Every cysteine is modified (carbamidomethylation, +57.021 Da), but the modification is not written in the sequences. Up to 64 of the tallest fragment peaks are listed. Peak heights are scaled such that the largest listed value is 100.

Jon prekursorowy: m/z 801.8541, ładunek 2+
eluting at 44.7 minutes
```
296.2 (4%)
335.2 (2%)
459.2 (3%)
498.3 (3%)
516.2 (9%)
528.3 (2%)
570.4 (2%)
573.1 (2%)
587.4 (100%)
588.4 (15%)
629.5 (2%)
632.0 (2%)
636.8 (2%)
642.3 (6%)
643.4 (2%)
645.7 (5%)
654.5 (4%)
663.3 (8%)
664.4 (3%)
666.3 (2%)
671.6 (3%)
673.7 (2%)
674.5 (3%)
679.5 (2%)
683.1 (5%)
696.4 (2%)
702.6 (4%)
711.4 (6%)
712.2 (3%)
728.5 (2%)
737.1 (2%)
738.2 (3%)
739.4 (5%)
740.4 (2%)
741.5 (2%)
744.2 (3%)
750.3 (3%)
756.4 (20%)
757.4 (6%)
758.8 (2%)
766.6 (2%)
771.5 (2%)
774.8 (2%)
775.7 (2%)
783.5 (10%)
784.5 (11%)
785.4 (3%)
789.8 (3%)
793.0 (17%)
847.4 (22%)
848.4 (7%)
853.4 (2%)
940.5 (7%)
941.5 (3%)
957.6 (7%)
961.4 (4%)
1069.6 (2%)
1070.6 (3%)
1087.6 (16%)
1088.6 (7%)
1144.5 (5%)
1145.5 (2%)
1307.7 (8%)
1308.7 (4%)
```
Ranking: {"IGGHYNNPSFGYGGY": "99%"}
PTMs: none
Chemical formula: C74H95N19O22
Mass error: +2.3 ppm
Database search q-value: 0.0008
Precursor neutral mass: 1601.694 Da
Peptide ends: one end was not made by the enzyme
Annotation: y3 (296.2); y4 (459.2); y5-18 (498.3); y5 (516.2); b5 (528.3); b6 (642.3); b6 isotope (643.4); y6 (663.3); y6 isotope (664.4); b7-17 (739.4); b7-17 isotope (740.4); y7 (750.3); b7 (756.4); b7 isotope (757.4); precursor-18(2+) (793.0); y8 (847.4); y8 isotope (848.4); b8 (853.4); b9 (940.5); b9 isotope (941.5); y9 (961.4); b10-18 (1069.6); b10-17 (1070.6); b10 (1087.6); b10 isotope (1088.6); b11 (1144.5); b11 isotope (1145.5); b12 (1307.7); b12 isotope (1308.7)

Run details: The sample is from Cutibacterium granulosum DSM 20700. Proteins were proteolysed with trypsin. Measured on Orbitrap Fusion Lumos (CID). Fragments were measured at unit resolution, so match them within 0.5 m/z.